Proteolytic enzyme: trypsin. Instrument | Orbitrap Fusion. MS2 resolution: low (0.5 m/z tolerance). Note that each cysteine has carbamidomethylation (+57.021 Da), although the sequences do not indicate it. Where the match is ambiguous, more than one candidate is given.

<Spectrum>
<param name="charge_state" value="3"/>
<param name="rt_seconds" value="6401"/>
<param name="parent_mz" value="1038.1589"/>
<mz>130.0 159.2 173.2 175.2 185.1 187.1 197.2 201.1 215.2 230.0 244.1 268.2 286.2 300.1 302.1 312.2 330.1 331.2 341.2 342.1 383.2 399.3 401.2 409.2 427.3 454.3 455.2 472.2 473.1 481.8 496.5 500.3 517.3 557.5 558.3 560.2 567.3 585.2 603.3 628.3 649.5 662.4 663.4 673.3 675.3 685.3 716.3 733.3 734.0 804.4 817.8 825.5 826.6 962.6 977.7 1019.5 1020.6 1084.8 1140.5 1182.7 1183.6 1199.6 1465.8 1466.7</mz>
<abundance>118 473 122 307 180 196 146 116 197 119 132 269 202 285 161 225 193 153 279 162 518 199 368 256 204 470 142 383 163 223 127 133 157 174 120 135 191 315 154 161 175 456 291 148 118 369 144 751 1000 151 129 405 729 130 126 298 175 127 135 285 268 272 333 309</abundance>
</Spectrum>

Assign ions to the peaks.
y1 = 175.2; y6 = 662.4; y7 = 825.5; y8 = 962.6; y8++ = 481.8; y9 = 1019.5; y10 = 1182.7; y11++ = 649.5; y13 = 1465.8; y13++ = 733.3; y14++ = 826.6; y18++ = 1084.8; b2 = 187.1; b3 = 300.1; b4 = 401.2; b4++ = 201.1; b5 = 472.2; b6 = 585.2; b7 = 716.3; b8++ = 409.2; b4-H2O = 383.2; b5-H2O = 454.3; b6-H2O = 567.3; imm W = 159.2; b5-H2O 13C = 455.2; b5 13C = 473.1; y9 13C = 1020.6; y10 13C = 1183.6; y13 13C = 1466.7

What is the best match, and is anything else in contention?
ADLTALMTQSQDWWPADYGHYGGLFIR [99%]

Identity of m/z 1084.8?
That's y18++ at m/z 1084.8, in other words the last 18 residues (SQDWWPADYGHYGGLFIR), charge 2+.

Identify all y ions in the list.
y1, y6, y7, y8, y9, y10, y11, y13, y14 and y18.